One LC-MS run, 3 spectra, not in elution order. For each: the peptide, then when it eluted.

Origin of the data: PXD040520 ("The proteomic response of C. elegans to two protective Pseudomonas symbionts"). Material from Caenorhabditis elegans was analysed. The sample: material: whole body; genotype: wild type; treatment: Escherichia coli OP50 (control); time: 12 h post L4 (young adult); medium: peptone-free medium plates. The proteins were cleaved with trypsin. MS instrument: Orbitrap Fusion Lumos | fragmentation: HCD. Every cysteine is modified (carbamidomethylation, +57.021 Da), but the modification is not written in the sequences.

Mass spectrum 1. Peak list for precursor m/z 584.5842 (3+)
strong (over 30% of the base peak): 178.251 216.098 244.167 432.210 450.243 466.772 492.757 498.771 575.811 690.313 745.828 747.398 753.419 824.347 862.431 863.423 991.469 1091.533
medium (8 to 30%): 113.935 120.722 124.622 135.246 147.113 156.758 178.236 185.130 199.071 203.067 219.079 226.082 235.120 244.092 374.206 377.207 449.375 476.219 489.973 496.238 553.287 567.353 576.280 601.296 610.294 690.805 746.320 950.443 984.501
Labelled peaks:
y_1: 147.11
a_2: 216.10
b_2-H2O: 226.08
b_2: 244.09
y_6^2: 374.21
y_8^2: 496.24
y_10-H2O^2: 601.30
y_10^2: 610.29
y_11^2: 690.31
y_12-H2O^2: 745.83
y_12-NH3^2: 746.32
y_6: 747.40
y_7: 862.43
y_8: 991.47
First choice: NEECEVEN(+0.98)DRISEK
Match confidence: almost certain
Other contenders: none close
Retention time: 43.1 min

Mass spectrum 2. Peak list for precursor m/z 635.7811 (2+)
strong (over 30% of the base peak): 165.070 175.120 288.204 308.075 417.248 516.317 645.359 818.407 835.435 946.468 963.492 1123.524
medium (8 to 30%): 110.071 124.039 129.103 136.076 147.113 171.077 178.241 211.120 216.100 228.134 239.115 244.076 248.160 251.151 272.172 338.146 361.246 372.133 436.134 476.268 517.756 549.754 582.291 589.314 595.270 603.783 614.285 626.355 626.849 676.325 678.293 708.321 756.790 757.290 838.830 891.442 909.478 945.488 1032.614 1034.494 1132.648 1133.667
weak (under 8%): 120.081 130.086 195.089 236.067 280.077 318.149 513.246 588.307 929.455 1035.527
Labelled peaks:
y_1: 175.12
b_2-CH4SO: 244.08
a_2: 280.08
y_2: 288.20
b_2: 308.08
b_3-CH4SO: 372.13
y_3: 417.25
b_3: 436.13
y_4: 516.32
precursor-CH4SO^2: 603.78
y_5: 645.36
y_6-NH3: 818.41
y_6: 835.44
y_7-H2O: 945.49
y_7-NH3: 946.47
y_7: 963.49
y_8: 1123.52
First choice: M(+15.99)CQW(+3.99)EVEIR
Match confidence: highly likely
Other contenders: none close
Retention time: 80.9 min

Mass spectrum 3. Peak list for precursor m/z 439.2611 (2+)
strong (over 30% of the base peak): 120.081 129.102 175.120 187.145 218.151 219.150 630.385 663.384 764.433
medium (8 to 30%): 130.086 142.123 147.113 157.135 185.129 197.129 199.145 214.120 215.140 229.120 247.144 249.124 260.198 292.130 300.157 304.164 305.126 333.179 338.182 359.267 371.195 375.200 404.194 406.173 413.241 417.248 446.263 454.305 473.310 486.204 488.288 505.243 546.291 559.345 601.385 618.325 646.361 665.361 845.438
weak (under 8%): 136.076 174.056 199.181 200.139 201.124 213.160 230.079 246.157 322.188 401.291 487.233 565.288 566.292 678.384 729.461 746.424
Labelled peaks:
y_1-H2O: 129.10
y_1-NH3: 130.09
y_1: 147.11
a_2: 187.15
b_2-H2O: 197.13
b_2: 215.14
y_2: 260.20
y_3: 359.27
int W(+3.99)NV: 404.19
int TW(+3.99)N: 406.17
y_4: 473.31
int TW(+3.99)NV: 505.24
b_5: 618.33
y_5-NH3: 646.36
y_5: 663.38
y_6-H2O: 746.42
y_6: 764.43
First choice: ITW(+3.99)NVIK
Match confidence: highly likely
Other contenders: none close
Retention time: 83.8 min